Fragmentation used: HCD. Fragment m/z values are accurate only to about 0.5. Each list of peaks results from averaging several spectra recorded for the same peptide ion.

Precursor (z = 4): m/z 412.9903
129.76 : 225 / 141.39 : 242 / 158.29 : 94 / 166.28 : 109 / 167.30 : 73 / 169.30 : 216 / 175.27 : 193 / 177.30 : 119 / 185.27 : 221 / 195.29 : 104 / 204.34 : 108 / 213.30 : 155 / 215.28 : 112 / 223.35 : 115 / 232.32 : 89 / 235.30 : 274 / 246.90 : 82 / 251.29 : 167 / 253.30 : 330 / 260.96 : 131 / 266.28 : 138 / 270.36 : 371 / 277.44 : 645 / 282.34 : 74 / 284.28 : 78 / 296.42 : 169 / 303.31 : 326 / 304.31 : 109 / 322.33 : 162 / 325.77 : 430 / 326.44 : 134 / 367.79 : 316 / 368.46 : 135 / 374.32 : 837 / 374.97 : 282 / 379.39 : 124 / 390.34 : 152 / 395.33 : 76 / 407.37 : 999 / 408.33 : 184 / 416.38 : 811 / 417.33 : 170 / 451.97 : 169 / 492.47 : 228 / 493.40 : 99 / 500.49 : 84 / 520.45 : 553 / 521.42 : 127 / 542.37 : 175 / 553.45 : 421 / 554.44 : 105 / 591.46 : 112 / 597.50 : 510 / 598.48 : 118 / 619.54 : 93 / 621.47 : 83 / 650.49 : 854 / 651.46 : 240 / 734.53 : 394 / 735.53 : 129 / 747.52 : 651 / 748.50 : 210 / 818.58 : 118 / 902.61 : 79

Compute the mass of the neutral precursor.
1647.932 Da; that is (m/z − 1.00728) times 4.

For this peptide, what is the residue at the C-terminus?
R (arginine).

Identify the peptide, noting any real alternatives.
IRHLVDPAPPHLAGR 99%

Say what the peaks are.
175.27 y1
204.34 b3(2+)
232.32 y2
253.30 b2-17
260.96 b4(2+)
270.36 b2
277.44 y5(2+)
303.31 y3
325.77 y6(2+)
367.79 b6(2+)
374.32 y7(2+)
379.39 a3
390.34 b3-17
407.37 b3
408.33 b3+i
416.38 y4
417.33 y4+i
451.97 b8(2+)
492.47 a4 or b14(3+)
500.49 b9(2+)
520.45 b4
521.42 b4+i
553.45 y5
554.44 y5+i
619.54 b5
650.49 y6
651.46 y6+i
734.53 b6
735.53 b6+i
747.52 y7
748.50 y7+i
818.58 y8
902.61 b8

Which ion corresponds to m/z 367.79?
The ion b6(2+) accounts for m/z 367.79: the first 6 residues (IRHLVD), charge 2+.